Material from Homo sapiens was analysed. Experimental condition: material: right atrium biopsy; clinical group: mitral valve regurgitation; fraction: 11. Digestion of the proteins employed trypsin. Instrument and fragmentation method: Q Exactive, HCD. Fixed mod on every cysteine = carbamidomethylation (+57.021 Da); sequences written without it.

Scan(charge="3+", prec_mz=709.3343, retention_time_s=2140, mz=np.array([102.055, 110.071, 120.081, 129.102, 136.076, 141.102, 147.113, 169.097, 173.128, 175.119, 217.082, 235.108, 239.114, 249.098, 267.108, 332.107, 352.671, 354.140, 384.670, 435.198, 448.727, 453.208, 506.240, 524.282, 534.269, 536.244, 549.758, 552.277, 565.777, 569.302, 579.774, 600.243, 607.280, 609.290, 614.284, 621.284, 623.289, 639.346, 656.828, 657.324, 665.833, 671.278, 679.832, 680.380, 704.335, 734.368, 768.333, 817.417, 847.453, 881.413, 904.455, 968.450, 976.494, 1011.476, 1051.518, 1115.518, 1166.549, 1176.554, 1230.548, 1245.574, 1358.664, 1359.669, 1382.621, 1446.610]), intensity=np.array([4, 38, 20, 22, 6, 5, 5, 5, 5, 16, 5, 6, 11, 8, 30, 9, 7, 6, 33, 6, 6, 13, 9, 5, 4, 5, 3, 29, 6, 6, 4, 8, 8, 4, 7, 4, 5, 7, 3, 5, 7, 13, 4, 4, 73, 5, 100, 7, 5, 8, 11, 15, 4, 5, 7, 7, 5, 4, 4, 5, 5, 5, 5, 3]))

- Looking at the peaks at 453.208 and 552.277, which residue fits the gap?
  The two peaks differ by 99.069; this matches valine (V), residue mass 99.068.

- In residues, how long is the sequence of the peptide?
  18 residues in total.

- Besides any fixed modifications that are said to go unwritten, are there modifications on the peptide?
  Yes, report oxidation on M16.

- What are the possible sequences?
  1. HESVVKSEDFSLPAYM(+15.99)DR [99%]

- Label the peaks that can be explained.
  102.055 E immonium
110.071 H immonium
120.081 F immonium
136.076 Y immonium
141.102 internal PA-CO
169.097 internal PA
175.119 y1
217.082 internal ES
235.108 internal FS
239.114 a2
249.098 b2-H2O
267.108 b2
332.107 internal SED
352.671 y6-CH4SO²⁺
354.140 b3
384.670 y6²⁺
435.198 b4-H2O
448.727 b8²⁺
453.208 b4
506.240 b9²⁺
524.282 a5
534.269 b5-H2O
536.244 y4-CH4SO
552.277 b5
579.774 b10²⁺
600.243 y4
607.280 y5-CH4SO
614.284 b11-H2O²⁺
623.289 b11²⁺
671.278 y5
679.832 b12²⁺
704.335 y6-CH4SO
768.333 y6
817.417 y7-CH4SO
881.413 y7
904.455 y8-CH4SO
968.450 y8
1011.476 b9
1051.518 y9-CH4SO
1115.518 y9
1166.549 y10-CH4SO
1230.548 y10
1245.574 b11
1358.664 b12
1359.669 b12 iso1
1382.621 y12-CH4SO
1446.610 y12

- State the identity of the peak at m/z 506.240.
  m/z 506.240 = b9²⁺; the first 9 residues (HESVVKSED), charge 2+.

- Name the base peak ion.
  That's y6 at m/z 768.333, in other words the last 6 residues (PAYMDR), charge 1+.